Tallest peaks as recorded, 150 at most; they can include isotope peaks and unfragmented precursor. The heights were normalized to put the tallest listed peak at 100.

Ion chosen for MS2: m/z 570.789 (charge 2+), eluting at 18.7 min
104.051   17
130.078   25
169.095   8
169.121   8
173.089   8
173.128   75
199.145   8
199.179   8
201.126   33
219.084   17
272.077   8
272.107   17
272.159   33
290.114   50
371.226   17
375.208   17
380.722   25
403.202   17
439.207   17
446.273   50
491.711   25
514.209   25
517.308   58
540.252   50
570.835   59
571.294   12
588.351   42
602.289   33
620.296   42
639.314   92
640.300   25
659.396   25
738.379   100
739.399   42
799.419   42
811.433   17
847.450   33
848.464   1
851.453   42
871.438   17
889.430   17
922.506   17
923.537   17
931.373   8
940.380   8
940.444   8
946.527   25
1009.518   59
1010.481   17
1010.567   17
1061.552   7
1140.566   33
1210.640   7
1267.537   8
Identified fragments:
y4+	540.25
y5+ +V	639.31
y6+ +V	738.38
y7+ +L	851.45
y8+ +A	922.51
y9+ +S	1009.52
b2+ +MS	219.08
b3+ +A	290.11
b4+ +L	403.20
b3-H2O+	272.11
a4+	375.21
internal SAL	272.16
Imm-M	104.05
Best match: MSALVVYDSR
Estimated confidence: secure
Mods: none; Calculated monoisotopic mass: 1139.5645 Da; Cleavages seen: 6 of 9; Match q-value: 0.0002; Measured neutral mass: 1139.563 Da

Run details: The sample: organism: Schwanniomyces etchellsii; strain: CECT 11406; material: yeast cells. Enzymatic digestion was performed using trypsin. Mass spectrometer: TripleTOF 6600+.